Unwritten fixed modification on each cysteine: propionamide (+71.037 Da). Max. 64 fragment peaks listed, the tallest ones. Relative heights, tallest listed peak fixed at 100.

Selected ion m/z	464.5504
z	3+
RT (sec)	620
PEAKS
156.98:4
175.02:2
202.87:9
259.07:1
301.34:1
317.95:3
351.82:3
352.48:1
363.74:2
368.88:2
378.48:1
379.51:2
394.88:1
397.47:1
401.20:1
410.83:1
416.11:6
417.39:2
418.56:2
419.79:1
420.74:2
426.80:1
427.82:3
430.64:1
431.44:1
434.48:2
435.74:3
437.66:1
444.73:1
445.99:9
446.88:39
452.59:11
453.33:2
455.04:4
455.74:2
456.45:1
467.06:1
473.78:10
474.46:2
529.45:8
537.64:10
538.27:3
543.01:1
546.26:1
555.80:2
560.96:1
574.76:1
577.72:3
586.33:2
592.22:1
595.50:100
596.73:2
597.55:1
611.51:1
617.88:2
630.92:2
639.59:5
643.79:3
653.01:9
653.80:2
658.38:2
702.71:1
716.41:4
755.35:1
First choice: SDDQDETAINKR
Assignment confidence: firm
Elemental formula: C54H90N18O25
Monoisotopic mass: 1390.6325 Da
Precursor error: -2.2 ppm
Intensity explained: 53%
Cleavages seen: 7 of 11
Source protein: Adenylate kinase (adk, A0ABQ0E4Z5)
Organism: Desulfovibrio falkowii
Precursor neutral mass: 1390.629 Da
Stretches of unproven order: T7-K11
Labelled peaks:
| m/z | ion |
|---|---|
| 156.98 | y1-H2O |
| 175.02 | y1 |
| 202.87 | b2 |
| 317.95 | b3 |
| 351.82 | y6++ |
| 416.11 | y7++ |
| 445.99 | b4 |
| 473.78 | y8++ |
| 537.64 | y9++ |
| 595.50 | y10++ |
| 643.79 | y11-H2O++ |
| 653.01 | y11++ |

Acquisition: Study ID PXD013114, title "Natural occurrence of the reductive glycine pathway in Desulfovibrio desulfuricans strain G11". This one is from Desulfovibrio falkowii. Recorded for this sample: strain: G11 (DSM 7057); material: cells; medium: heterotrophic (acetate/H2/CO2/sulphate); time: late exponential phase. Proteins were digested with trypsin. Spectra were acquired by CID fragmentation; the instrument was LTQ Orbitrap. Low-resolution MS/MS; allow 0.5 m/z on fragment masses.